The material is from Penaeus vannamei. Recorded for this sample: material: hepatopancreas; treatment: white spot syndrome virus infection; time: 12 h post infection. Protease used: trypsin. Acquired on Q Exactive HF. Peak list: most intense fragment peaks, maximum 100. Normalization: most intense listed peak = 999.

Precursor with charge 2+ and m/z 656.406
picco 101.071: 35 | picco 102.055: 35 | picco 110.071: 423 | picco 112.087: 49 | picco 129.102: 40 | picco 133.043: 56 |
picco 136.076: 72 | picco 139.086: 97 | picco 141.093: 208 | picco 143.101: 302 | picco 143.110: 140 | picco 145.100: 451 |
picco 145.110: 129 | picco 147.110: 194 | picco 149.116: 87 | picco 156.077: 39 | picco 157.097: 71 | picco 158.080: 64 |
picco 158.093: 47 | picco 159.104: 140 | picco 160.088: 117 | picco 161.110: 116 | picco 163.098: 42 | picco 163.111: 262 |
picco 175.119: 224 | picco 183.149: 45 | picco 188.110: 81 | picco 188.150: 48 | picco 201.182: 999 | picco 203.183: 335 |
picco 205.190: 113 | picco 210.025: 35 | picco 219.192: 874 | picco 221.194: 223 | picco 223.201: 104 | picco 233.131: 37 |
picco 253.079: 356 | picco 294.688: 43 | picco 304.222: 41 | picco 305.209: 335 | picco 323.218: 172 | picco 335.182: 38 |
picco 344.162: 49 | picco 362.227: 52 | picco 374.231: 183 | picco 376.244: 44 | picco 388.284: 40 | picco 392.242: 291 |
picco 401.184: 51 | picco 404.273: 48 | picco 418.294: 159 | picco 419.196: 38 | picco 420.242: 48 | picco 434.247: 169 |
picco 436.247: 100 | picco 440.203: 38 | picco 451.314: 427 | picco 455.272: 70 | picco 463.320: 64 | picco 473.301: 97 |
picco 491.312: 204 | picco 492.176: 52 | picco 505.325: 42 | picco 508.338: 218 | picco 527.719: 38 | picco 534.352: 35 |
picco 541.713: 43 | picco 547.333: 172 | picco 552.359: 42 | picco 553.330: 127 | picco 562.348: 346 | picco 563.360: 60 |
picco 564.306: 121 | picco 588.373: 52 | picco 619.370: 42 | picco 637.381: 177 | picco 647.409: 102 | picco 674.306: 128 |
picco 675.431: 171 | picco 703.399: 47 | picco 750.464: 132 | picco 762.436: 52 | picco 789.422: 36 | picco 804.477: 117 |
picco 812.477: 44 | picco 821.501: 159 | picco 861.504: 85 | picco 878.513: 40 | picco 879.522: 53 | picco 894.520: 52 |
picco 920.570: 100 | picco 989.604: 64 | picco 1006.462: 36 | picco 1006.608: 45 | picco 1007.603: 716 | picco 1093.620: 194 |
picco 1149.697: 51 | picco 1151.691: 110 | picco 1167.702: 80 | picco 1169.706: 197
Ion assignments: 451.314 = y1 +K(itraq8) | 508.338 = y2 +G | 637.381 = y3 +E | 750.464 = y4 +I | 821.501 = y5 +A | 920.570 = y6 +V | 392.242 = b1 +(itraq8)-S | 491.312 = b2 +V | 562.348 = b3 +A | 675.431 = b4 +I | 804.477 = b5 +E | 861.504 = b6 +G | 619.370 = y3-H2O | 473.301 = b2-H2O | 463.320 = a2 | 534.352 = a3 | 102.055 = E immonium
Top candidate: (itraq8)-SVAIEGK(itraq8)
Match confidence: 0.99
Modified residues: an iTRAQ 8-plex tag on the N-terminus and an iTRAQ 8-plex tag on K7; Formula: C44[13C]14H102N14[15N]2O17; Theoretical neutral mass: 1310.8019 Da; Intensity explained: 19%; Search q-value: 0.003; Observed mass: 1310.797 Da; Order not fixed by the main ion series: none